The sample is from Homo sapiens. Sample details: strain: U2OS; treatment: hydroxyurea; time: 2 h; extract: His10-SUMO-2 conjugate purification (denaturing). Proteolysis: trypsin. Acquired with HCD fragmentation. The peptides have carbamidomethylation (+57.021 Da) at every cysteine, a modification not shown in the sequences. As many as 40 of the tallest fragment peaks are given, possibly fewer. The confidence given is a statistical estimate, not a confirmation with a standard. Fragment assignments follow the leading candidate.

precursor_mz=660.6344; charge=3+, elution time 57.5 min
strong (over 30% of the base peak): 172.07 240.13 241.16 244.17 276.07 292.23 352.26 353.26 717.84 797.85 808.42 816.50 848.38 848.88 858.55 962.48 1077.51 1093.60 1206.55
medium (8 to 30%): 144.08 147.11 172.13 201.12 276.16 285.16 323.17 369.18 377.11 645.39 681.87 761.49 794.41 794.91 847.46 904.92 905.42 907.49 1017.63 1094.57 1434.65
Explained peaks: 147.11: y1; 276.16: y2; 645.39: y5; 847.46: y7; 962.48: y8; 1077.51: y9; 1206.55: y10; 1434.65: y12; 717.84: y12++; 797.85: y13++; 848.38: y14++; 904.92: y15++; 172.07: b1; 285.16: b2; 369.18: b3-NH3; 144.08: a1; 276.07: internal-CD; 377.11: internal-TCD; 848.88: y14++ isotope; 905.42: y15++ isotope
Suggested sequence: (+43.01)-QLTCDLEDDSDKLQEK (very strong)
Modified residues: carbamylation on the N-terminus; Calculated mass: 1978.8790 Da; Intensity explained: 56%; Cleavages seen: 11 of 15; Protein match: MAX gene-associated protein (MGA, Q8IWI9); Residues: 1292-1307; Organism: Homo sapiens